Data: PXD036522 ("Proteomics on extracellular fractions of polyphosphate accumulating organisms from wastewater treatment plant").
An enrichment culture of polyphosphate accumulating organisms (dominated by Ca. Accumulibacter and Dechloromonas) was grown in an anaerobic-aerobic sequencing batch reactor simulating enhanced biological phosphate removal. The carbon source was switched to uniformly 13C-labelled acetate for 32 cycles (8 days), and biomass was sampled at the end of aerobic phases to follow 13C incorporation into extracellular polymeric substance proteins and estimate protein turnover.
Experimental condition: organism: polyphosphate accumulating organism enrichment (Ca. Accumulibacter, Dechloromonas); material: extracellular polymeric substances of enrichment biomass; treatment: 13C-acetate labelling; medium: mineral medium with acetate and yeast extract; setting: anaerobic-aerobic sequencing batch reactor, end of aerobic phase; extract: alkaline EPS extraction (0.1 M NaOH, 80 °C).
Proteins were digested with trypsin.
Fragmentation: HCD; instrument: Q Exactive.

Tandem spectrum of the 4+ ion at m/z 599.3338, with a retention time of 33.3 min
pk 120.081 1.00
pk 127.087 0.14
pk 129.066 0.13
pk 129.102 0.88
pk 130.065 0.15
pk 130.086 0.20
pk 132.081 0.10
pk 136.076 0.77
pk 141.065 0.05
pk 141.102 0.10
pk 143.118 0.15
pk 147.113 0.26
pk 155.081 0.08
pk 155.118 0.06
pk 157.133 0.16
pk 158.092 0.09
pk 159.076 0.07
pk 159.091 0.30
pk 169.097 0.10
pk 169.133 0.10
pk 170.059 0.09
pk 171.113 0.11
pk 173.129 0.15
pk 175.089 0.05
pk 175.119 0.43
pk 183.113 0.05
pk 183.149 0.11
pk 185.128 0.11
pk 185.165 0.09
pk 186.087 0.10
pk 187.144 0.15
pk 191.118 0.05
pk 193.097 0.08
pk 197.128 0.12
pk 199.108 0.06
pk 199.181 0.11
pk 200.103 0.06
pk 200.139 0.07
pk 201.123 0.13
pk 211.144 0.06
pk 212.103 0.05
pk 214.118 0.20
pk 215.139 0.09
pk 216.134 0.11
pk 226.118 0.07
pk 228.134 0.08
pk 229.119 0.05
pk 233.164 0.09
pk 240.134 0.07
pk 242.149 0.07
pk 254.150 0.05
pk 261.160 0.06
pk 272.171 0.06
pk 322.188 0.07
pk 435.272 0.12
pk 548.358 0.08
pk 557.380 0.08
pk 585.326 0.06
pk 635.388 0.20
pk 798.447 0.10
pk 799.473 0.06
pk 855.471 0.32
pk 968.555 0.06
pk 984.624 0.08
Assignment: SKAPMRVAVTGAAGQIGYSLLFR at M+1 (prob. 90%)
Chemical formula: C107H177N31O29S; Calculated monoisotopic mass: 2392.3049 Da; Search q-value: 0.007; Order not shown by the fragments: S1-K2, A3-A12, A13-Q15
Peak assignments: 175.12: y1; 322.19: y2; 435.27: y3; 548.36: y4; 635.39: y5; 798.45: y6; 855.47: y7; 968.56: y8; 216.13: b2; 585.33: b12²⁺; 158.09: y1-NH3; 199.11: b2-NH3; 200.10: internal GAA; 120.08: immonium F; 136.08: immonium Y